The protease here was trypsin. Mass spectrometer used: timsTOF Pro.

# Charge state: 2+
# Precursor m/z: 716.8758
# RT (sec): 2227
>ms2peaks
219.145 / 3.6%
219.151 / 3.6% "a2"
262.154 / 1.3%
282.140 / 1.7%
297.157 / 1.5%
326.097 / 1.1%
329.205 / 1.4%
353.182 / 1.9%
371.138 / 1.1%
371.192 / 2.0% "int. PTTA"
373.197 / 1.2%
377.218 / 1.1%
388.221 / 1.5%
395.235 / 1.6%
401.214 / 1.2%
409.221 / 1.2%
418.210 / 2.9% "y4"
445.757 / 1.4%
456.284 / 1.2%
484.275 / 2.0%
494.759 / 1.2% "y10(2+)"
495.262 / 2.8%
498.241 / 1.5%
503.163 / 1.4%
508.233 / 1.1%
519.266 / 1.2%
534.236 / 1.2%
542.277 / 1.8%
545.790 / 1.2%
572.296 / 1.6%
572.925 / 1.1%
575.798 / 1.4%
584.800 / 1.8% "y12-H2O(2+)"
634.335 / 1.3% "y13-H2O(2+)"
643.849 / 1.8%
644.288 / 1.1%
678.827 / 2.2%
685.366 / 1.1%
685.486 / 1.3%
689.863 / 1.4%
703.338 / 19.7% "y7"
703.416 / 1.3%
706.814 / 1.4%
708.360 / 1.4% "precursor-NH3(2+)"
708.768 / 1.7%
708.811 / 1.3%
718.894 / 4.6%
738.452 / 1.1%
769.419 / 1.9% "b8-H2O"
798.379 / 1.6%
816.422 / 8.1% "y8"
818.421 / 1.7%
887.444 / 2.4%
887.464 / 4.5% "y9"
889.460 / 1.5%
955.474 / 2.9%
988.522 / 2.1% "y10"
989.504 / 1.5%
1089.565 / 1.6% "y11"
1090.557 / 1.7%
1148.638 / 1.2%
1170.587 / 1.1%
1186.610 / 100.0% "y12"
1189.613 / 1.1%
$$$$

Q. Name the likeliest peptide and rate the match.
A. {"FVPTTAIGLDADGR": 0.99}